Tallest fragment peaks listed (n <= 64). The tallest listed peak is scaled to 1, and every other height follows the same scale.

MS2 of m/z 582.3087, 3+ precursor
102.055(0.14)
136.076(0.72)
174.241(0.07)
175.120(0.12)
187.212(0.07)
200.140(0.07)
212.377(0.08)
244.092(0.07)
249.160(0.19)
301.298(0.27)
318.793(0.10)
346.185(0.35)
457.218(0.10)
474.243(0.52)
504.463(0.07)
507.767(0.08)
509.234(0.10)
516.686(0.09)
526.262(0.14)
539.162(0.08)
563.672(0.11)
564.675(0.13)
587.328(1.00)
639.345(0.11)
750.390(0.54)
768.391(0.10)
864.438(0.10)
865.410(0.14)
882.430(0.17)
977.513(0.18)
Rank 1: PVNTNLENLYLQGNR
Reliability: 99%
Formula: C75H121N23O25 | Calculated monoisotopic mass: 1743.8904 Da | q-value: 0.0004 | Source protein: Fibromodulin (FMOD, Q06828) | Protein positions: 310-324
Annotation: 175.120 = y1, 346.185 = y3, 474.243 = y4, 587.328 = y5, 750.390 = y6, 977.513 = y8, 526.262 = b5, 639.345 = b6, 768.391 = b7, 882.430 = b8, 457.218 = y4-NH3, 509.234 = b5-NH3, 865.410 = b8-NH3, 244.092 = internal EN, 102.055 = imm(E), 136.076 = imm(Y)

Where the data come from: The sample is from Homo sapiens. Conditions of this sample: material: articular cartilage; clinical group: normal (Collins grade 0-1); treatment: no treatment; time: 21 days culture; medium: low-glucose phenol red-free DMEM. The digesting enzyme was trypsin. Spectra were recorded on Q Exactive HF-X using HCD fragmentation.